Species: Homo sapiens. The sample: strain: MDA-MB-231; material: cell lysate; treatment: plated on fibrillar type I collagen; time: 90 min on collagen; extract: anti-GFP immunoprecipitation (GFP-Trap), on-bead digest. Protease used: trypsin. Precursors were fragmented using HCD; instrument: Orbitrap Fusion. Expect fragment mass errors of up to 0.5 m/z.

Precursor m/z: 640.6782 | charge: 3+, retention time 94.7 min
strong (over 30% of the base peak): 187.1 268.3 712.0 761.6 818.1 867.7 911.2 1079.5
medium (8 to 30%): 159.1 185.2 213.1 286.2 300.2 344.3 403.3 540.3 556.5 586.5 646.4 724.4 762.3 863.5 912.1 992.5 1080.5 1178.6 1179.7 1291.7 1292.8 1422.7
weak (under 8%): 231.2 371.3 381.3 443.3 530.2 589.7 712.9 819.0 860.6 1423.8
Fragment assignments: 403.3 = y3 +KQK, 863.5 = y7, 992.5 = y8 +E, 1079.5 = y9 +S, 540.3 = y9^2+, 1178.6 = y10 +V, 589.7 = y10^2+, 1291.7 = y11 +L, 646.4 = y11^2+, 1422.7 = y12 +M, 712.0 = y12^2+, 761.6 = y13^2+ +V, 818.1 = y14^2+ +I, 867.7 = y15^2+ +V, 911.2 = y16^2+ +S, 187.1 = b2 +VS, 286.2 = b3 +V, 268.3 = b3-H2O, 381.3 = b4-H2O, 724.4 = b7-H2O, 159.1 = a2, 371.3 = a4, 1080.5 = y9 isotope, 1179.7 = y10 isotope, 1292.8 = y11 isotope, 1423.8 = y12 isotope
Best candidate: VSVIVMLVSEAEMEKQK [99%]
Calculated monoisotopic mass: 1919.0108 Da | Mass error: +1.0 ppm | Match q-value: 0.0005 | Taxon: Homo sapiens | Precursor neutral mass: 1919.013 Da